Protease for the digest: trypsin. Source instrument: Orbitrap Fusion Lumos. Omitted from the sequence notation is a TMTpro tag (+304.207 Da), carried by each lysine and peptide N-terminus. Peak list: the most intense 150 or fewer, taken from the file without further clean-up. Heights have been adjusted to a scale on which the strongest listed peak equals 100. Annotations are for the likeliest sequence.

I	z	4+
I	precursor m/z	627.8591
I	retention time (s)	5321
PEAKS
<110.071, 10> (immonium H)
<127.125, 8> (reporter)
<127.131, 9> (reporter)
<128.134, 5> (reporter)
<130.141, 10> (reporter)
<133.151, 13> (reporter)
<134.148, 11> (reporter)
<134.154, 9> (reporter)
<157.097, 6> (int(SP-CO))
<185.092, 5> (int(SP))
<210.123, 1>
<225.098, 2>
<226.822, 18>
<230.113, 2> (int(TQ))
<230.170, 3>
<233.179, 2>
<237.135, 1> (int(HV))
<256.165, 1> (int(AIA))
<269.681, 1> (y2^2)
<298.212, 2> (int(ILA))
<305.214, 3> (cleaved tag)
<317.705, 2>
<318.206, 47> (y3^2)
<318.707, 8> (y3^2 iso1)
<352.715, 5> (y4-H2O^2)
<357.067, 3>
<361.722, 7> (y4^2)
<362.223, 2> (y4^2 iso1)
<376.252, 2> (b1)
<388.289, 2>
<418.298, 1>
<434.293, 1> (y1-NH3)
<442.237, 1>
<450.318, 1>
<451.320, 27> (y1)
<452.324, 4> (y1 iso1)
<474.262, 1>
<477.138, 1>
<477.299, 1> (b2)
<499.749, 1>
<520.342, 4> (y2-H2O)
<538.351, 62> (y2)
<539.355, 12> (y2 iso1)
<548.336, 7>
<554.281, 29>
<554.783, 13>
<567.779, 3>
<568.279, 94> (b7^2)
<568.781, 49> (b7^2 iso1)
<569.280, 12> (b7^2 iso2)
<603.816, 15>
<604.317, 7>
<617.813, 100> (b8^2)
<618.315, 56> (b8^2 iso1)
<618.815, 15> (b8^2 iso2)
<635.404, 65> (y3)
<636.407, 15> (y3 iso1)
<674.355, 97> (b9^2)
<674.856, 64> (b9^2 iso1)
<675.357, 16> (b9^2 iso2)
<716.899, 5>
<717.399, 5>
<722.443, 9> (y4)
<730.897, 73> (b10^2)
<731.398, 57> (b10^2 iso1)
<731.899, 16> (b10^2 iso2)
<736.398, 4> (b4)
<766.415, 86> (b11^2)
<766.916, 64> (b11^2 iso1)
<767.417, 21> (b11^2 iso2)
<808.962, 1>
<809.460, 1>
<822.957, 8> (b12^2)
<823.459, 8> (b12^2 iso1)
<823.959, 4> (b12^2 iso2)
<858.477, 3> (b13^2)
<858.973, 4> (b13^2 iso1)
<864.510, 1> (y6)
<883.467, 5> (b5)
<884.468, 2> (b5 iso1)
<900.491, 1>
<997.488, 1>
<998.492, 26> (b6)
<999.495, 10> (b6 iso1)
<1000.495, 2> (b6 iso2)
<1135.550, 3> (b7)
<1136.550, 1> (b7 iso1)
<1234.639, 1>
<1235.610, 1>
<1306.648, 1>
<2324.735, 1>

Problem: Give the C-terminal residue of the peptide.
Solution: K, that is, lysine.

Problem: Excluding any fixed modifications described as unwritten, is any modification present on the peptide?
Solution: None.

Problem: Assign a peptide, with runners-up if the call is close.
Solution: ATQMFDHVILAIAASPSK [99%]

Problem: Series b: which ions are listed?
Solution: b1, b2, b4, b5, b6, b7, b8, b9, b10, b11, b12 and b13.

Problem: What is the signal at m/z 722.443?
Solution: m/z 722.443 is assigned as y4, that is, the last 4 residues (SPSK), charge 1+.

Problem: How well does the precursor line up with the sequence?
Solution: m/z calculated: 627.8590. Resulting error: +0.2 ppm.